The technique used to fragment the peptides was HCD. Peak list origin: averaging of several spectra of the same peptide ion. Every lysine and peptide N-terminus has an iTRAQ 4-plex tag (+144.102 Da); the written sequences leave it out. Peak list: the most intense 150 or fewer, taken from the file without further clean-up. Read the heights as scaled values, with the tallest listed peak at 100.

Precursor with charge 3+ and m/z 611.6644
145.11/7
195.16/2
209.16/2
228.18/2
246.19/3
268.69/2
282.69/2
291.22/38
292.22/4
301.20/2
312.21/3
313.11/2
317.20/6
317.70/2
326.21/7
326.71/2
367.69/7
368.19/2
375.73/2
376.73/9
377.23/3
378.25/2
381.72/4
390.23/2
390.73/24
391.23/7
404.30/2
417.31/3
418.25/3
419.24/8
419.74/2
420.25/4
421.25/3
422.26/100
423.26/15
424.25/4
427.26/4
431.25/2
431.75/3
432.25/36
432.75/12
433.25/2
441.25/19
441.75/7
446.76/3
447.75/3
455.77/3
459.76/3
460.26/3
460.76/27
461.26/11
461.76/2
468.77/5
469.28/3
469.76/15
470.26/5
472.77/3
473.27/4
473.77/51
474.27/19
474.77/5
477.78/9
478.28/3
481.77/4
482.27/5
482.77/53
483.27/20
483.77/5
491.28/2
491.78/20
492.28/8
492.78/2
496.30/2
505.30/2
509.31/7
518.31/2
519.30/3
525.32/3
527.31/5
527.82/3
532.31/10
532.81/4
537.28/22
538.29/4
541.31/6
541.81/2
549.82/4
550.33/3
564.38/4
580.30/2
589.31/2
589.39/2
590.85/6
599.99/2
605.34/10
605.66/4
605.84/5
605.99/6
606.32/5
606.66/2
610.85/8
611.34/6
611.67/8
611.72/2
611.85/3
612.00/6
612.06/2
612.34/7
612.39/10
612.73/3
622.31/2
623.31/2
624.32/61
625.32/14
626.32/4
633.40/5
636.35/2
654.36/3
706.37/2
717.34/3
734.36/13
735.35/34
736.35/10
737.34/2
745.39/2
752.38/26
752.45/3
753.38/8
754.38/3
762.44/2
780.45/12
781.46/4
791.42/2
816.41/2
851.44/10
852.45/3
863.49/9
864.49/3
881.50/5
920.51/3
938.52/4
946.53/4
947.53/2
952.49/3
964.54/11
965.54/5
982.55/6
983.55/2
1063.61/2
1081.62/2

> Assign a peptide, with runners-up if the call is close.
KFSETTVQSDMK
Match confidence: 0.99
Could also be: none close

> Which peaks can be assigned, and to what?
422.26 y2 | 624.32 y4 | 482.77 b6-H2O++ | 291.22 y1 | 432.25 b5-H2O++ | 735.35 y5-NH3 | 752.38 y5 | 390.73 b4++ | 537.28 y3 | 483.27 b6-H2O++ M+1 | 491.78 b6++ | 441.25 b5++ | 423.26 y2 M+1 | 625.32 y4 M+1 | 734.36 y5-H2O | 780.45 b4 | 432.75 b5-H2O++ M+1 | 964.54 b6-H2O | 532.31 b7-H2O++ | 605.34 b8++ | 851.44 y6 | 736.35 y5-NH3 M+1 | 863.49 b5-H2O | 611.67 precursor+++ | 492.28 b6++ M+1 | 753.38 y5 M+1 | 326.21 b3++ | 391.23 b4++ M+1 | 367.69 y5-H2O++ | 441.75 b5++ M+1 | 145.11 intact tag | 612.34 precursor+++ M+2 | 605.99 precursor-NH3+++ | 317.20 b3-H2O++ | 541.31 b7++ | 612.00 precursor+++ M+1 | 982.55 b6 | 605.84 b8++ M+1 | 881.50 b5 | 965.54 b6-H2O M+1 | 606.32 precursor-NH3+++ M+1 | 483.77 b6-H2O++ M+2 | 633.40 b3-H2O | 781.46 b4 M+1 | 538.29 y3 M+1 | 532.81 b7-H2O++ M+1 | 564.38 b2 | 292.22 y1 M+1 | 605.66 precursor-H2O+++ | 381.72 b4-H2O++ | 626.32 y4 M+2 | 417.31 b1 | 864.49 b5-H2O M+1 | 852.45 y6 M+1 | 752.45 a4 | 952.49 y7 | 754.38 y5 M+2 | 737.34 y5-NH3 M+2 | 433.25 b5-H2O++ M+2 | 1063.61 b7-H2O | 209.16 b1++ | 541.81 b7++ M+1 | 282.69 b2++ | 706.37 b10++ | 983.55 b6 M+1 | 368.19 y5-H2O++ M+1 | 1081.62 b7 | 606.66 precursor-NH3+++ M+2 | 492.78 b6++ M+2 | 326.71 b3++ M+1 | 762.44 b4-H2O | 317.70 b3-H2O++ M+1